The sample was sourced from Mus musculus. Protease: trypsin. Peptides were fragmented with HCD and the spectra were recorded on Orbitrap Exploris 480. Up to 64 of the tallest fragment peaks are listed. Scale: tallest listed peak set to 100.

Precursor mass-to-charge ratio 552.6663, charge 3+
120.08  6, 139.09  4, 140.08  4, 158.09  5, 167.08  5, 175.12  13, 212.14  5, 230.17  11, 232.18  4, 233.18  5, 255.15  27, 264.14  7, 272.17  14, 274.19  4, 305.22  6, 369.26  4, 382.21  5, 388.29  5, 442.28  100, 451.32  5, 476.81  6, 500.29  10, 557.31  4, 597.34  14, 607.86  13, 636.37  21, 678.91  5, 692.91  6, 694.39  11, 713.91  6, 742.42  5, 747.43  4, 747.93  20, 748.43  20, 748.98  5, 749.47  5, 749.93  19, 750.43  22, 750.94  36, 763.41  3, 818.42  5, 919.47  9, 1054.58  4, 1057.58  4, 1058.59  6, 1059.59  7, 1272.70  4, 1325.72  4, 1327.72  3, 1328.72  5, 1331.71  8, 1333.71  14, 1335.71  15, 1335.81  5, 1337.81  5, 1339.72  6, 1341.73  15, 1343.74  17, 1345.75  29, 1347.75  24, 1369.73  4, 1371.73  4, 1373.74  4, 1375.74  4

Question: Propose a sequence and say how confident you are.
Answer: [TMTpro]-K[TMTpro]TNFDGLPR
How sure: confident, 99%
Alternatives: n/a

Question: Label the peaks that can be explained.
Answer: y1 175.12, y2 272.17, y4 442.28, y5 557.31, y7 818.42, y8 919.47, b1^2+ 369.26, b3^2+ 476.81, b5^2+ 607.86, b6^2+ 636.37, b7^2+ 692.91, y1-NH3 158.09, y2-NH3 255.15, immonium F 120.08, cleaved tag 305.22

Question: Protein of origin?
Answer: FSD1-like protein (Fsd1l, Q8BYN5), residues 204 to 212.

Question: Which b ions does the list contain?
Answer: b1, b3, b5, b6 and b7.

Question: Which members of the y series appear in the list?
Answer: y1, y2, y4, y5, y7 and y8.

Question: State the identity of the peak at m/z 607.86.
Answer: The signal at m/z 607.86 corresponds to b5^2+, namely the first 5 residues (KTNFD), charge 2+.